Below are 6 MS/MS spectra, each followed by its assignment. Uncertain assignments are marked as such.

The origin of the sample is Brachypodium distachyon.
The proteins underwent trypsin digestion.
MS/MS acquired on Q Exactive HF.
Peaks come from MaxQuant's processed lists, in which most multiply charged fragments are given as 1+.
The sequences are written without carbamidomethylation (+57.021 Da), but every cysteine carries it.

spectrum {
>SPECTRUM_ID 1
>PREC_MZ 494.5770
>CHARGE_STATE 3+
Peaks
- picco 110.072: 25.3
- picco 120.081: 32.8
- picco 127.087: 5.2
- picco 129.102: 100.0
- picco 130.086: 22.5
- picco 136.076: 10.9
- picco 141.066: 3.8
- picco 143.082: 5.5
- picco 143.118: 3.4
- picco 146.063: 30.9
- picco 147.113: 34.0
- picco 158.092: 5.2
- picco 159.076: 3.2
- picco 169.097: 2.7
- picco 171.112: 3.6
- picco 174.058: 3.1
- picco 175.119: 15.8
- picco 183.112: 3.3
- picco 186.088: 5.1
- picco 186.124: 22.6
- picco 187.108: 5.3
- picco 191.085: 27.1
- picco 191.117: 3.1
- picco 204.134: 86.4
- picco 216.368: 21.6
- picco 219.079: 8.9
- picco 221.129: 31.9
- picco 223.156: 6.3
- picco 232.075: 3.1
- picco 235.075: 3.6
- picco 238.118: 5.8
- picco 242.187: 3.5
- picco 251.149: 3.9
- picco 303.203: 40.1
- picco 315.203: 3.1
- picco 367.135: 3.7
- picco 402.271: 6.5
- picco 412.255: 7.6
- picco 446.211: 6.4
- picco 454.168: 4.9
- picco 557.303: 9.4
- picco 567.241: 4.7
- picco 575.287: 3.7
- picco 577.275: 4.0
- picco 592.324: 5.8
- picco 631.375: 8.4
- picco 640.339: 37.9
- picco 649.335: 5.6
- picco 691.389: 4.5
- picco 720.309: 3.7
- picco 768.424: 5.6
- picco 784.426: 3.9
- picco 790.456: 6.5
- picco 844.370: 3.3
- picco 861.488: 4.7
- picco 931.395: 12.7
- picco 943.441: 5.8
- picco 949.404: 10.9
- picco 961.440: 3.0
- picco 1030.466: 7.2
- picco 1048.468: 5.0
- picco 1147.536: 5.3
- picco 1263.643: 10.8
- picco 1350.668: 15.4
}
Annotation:
| m/z | ion |
|---|---|
| 147.113 | y1 |
| 204.134 | y2 |
| 303.203 | y3 |
| 402.271 | y4 |
| 631.375 | y7 |
| 235.075 | b2 |
| 129.102 | y1-H2O |
| 130.086 | y1-NH3 |
| 186.124 | y2-H2O |
| 187.108 | y2-NH3 |
| 367.135 | internal GGDH |
| 110.072 | immonium H |
Proposed peptide: M(+15.99)SGGDHIHAGTVVGK [outside chance, 30%]; MSGGDHIH(+15.99)AGTVVGK [outside chance, 25%]; MSGGDH(+15.99)IHAGTVVGK [outside chance, 20%]; anything else [outside chance, 25%]

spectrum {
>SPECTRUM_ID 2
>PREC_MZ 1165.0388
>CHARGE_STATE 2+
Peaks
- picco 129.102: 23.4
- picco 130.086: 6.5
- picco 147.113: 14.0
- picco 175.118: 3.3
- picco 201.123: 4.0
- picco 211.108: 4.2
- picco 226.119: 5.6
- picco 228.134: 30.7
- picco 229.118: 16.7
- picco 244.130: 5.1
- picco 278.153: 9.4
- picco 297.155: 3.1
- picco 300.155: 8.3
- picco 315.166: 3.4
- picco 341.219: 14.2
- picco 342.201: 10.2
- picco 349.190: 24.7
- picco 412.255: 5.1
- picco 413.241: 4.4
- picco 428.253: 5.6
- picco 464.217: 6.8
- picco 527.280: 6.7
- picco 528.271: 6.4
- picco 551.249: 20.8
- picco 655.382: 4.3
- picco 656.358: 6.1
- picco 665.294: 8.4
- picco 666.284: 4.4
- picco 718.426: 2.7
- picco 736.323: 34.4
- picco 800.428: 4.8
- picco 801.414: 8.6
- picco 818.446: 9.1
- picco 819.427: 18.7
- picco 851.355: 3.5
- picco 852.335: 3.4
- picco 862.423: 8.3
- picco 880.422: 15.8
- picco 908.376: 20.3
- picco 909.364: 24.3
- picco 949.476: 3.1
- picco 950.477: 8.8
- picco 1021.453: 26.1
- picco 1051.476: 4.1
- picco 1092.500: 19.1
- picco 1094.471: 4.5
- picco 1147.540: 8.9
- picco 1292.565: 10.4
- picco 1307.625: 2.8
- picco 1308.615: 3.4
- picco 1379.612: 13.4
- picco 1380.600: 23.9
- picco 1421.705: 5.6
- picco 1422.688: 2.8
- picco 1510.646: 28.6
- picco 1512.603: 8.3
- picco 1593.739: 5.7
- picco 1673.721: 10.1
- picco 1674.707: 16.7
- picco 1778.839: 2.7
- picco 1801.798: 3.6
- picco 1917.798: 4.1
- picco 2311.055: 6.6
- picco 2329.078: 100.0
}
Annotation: -
Proposed peptide: not identified

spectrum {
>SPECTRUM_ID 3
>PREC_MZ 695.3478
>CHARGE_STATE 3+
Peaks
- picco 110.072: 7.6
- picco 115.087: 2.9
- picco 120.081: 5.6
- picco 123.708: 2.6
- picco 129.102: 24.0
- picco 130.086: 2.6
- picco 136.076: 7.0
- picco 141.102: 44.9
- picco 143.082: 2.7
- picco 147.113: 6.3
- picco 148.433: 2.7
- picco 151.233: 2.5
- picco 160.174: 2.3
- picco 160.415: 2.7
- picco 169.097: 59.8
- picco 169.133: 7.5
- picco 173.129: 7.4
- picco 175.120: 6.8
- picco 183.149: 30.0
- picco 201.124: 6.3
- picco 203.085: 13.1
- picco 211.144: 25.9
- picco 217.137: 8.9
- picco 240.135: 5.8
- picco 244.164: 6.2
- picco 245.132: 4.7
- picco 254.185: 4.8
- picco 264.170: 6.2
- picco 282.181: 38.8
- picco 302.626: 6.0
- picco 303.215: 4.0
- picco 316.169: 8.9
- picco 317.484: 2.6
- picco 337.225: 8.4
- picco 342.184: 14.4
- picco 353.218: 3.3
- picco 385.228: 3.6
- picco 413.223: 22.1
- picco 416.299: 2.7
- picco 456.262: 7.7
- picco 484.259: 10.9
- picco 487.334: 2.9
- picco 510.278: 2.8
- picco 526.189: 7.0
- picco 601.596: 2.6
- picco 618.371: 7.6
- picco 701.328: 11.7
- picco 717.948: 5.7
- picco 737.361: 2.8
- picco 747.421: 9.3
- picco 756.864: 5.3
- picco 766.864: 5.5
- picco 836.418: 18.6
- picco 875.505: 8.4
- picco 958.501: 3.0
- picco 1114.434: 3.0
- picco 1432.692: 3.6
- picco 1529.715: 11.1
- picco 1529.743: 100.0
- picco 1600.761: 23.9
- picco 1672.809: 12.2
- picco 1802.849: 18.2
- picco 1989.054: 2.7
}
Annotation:
| m/z | ion |
|---|---|
| 147.113 | y1 |
| 303.215 | y2 |
| 416.299 | y3 |
| 487.334 | y4 |
| 618.371 | y5 |
| 747.421 | y6 |
| 875.505 | y7 |
| 1432.692 | y11 |
| 1529.743 | y12 |
| 1600.761 | y13 |
| 836.418 | y14²⁺ |
| 1802.849 | y15 |
| 169.097 | b2 |
| 282.181 | b3 |
| 413.223 | b4 |
| 484.259 | b5 |
| 129.102 | y1-H2O |
| 130.086 | y1-NH3 |
| 756.864 | y12-NH3²⁺ |
| 264.170 | b3-H2O |
| 141.102 | a2 |
| 254.185 | a3 |
| 385.228 | a4 |
| 456.262 | a5 |
| 115.087 | internal AA-CO |
| 143.082 | internal AA |
| 183.149 | internal PL-CO |
| 203.085 | internal MA |
| 211.144 | internal PL |
| 217.137 | internal LM-CO |
| 240.135 | internal AAP |
| 245.132 | internal LM |
| 316.169 | internal LMA |
| 342.184 | internal PLM |
| 526.189 | internal PD(-18.01)W(+15.99)E |
Proposed peptide: APLMAAPD(-18.01)W(+15.99)EEKEMALRK [probable, 85%]; anything else [outside chance, 15%]

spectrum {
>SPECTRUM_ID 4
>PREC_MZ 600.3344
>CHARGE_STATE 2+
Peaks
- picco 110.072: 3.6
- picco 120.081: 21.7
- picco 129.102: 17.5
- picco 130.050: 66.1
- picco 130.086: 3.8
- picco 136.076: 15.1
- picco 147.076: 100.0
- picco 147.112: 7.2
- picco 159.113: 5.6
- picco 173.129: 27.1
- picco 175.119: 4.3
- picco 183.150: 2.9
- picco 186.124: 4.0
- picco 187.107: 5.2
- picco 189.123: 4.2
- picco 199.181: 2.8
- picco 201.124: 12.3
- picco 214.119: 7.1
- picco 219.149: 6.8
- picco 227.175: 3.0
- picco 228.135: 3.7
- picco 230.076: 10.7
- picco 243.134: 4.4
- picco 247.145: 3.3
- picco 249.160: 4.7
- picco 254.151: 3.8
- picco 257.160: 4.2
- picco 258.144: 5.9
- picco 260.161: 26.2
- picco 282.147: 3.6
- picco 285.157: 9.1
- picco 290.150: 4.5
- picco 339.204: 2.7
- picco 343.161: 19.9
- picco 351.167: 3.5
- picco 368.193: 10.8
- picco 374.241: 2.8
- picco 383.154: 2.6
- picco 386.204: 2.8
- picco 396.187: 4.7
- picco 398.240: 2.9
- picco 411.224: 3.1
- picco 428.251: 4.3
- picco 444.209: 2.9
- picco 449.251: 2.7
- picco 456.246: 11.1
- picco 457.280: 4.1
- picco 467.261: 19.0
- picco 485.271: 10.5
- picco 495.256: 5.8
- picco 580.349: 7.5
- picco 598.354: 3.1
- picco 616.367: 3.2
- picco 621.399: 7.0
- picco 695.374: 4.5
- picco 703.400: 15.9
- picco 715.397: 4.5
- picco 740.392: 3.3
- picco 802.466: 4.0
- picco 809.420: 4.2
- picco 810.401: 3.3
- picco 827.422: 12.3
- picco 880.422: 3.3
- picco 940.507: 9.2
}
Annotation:
| m/z | ion |
|---|---|
| 147.076 | y1 |
| 260.161 | y2 |
| 715.397 | y6 |
| 201.124 | b2 |
| 258.144 | b3 |
| 386.204 | b5 |
| 485.271 | b6 |
| 598.354 | b7 |
| 827.422 | b9 |
| 940.507 | b10 |
| 130.050 | y1-NH3 |
| 243.134 | y2-NH3 |
| 368.193 | b5-H2O |
| 467.261 | b6-H2O |
| 580.349 | b7-H2O |
| 695.374 | b8-H2O |
| 809.420 | b9-H2O |
| 810.401 | b9-NH3 |
| 173.129 | a2 |
| 199.181 | internal II-CO |
| 227.175 | internal II |
| 228.135 | internal NI |
| 230.076 | internal N(+0.98)N |
| 285.157 | internal VGAG |
| 343.161 | internal IN(+0.98)N |
| 456.246 | internal IN(+0.98)NI |
Proposed peptide: TVGAGVIN(+0.98)NIIQ [uncertain, 50%]; TVGAGVINN(+0.98)IIQ [uncertain, 50%]

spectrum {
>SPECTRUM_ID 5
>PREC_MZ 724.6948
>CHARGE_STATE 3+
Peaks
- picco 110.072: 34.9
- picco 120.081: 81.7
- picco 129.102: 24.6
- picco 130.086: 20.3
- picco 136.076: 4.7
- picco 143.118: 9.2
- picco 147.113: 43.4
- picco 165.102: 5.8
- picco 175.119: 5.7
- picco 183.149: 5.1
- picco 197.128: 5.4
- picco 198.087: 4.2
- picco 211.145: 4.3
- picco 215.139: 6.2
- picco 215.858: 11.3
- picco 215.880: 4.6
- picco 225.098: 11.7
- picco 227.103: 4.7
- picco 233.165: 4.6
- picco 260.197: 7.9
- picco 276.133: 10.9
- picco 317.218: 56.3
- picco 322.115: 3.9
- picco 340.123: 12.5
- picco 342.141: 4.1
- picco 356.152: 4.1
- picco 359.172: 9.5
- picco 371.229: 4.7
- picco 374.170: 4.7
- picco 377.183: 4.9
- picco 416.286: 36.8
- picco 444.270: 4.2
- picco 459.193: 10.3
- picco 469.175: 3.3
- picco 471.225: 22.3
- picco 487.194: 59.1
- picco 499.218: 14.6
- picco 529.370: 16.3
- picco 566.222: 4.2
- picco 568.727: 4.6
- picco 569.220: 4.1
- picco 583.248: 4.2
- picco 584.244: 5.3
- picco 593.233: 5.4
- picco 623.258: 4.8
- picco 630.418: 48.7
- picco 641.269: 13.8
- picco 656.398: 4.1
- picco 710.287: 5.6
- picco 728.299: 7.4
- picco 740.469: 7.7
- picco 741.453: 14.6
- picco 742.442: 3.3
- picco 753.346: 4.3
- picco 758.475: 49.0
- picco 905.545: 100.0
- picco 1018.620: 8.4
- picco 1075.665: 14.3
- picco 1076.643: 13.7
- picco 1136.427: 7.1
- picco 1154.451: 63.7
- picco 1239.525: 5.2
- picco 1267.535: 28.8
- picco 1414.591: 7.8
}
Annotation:
| m/z | ion |
|---|---|
| 147.113 | y1 |
| 260.197 | y2 |
| 317.218 | y3 |
| 416.286 | y4 |
| 529.370 | y5 |
| 630.418 | y6 |
| 758.475 | y7 |
| 905.545 | y8 |
| 1018.620 | y9 |
| 225.098 | b2 |
| 340.123 | b3 |
| 487.194 | b4 |
| 584.244 | b5 |
| 641.269 | b6 |
| 728.299 | b7 |
| 1154.451 | b12 |
| 1267.535 | b13 |
| 1414.591 | b14 |
| 129.102 | y1-H2O |
| 130.086 | y1-NH3 |
| 740.469 | y7-H2O |
| 741.453 | y7-NH3 |
| 371.229 | y7-NH3²⁺ |
| 444.270 | y8-H2O²⁺ |
| 322.115 | b3-H2O |
| 623.258 | b6-H2O |
| 710.287 | b7-H2O |
| 568.727 | b12-H2O²⁺ |
| 569.220 | b12-NH3²⁺ |
| 197.128 | internal TI-H2O |
| 215.139 | internal TI |
| 276.133 | internal FQ |
| 359.172 | internal FQT-H2O |
| 377.183 | internal FQT |
| 110.072 | immonium H |
| 120.081 | immonium F |
Proposed peptide: HSDFPGSNN(-17.03)GTGLFQTIVGLK [outside chance, 35%]; HSDFPGSN(-17.03)NGTGLFQTIVGLK [outside chance, 35%]; anything else [outside chance, 30%]

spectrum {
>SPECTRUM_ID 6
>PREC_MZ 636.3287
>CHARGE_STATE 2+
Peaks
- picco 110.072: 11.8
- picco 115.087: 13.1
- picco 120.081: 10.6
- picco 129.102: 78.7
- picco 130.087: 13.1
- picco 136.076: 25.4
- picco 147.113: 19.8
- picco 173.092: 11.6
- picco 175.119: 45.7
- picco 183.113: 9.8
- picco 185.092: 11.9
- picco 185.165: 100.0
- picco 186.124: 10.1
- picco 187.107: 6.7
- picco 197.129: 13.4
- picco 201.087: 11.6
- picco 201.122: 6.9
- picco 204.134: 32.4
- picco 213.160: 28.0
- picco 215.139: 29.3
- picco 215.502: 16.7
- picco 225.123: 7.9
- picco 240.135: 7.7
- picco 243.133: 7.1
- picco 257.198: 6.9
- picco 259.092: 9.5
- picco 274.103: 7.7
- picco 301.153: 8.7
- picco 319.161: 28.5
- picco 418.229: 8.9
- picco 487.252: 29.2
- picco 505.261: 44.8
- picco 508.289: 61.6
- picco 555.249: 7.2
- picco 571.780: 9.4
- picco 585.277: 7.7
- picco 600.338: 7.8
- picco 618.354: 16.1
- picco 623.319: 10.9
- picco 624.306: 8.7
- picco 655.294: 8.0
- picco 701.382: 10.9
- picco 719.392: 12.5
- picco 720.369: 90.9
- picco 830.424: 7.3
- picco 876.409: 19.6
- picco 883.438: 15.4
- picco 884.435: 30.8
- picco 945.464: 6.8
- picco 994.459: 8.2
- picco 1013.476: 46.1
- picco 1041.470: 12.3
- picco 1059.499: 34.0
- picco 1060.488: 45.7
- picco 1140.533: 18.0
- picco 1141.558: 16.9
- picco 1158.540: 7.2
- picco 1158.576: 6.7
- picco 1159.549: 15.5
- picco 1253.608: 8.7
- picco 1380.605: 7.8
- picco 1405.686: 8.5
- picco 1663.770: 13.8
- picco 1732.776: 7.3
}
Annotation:
| m/z | ion |
|---|---|
| 147.113 | y1 |
| 204.134 | y2 |
| 319.161 | y3 |
| 418.229 | y4 |
| 505.261 | y5 |
| 719.392 | y7 |
| 1059.499 | y10 |
| 213.160 | b2 |
| 129.102 | y1-H2O |
| 130.087 | y1-NH3 |
| 186.124 | y2-H2O |
| 187.107 | y2-NH3 |
| 301.153 | y3-H2O |
| 487.252 | y5-H2O |
| 600.338 | y6-H2O |
| 701.382 | y7-H2O |
| 830.424 | y8-H2O |
| 185.165 | a2 |
Proposed peptide: IVD(-18.01)NETISVDGK [favoured, 70%]; IVDNE(-18.01)TISVDGK [outside chance, 15%]; anything else [outside chance, 15%]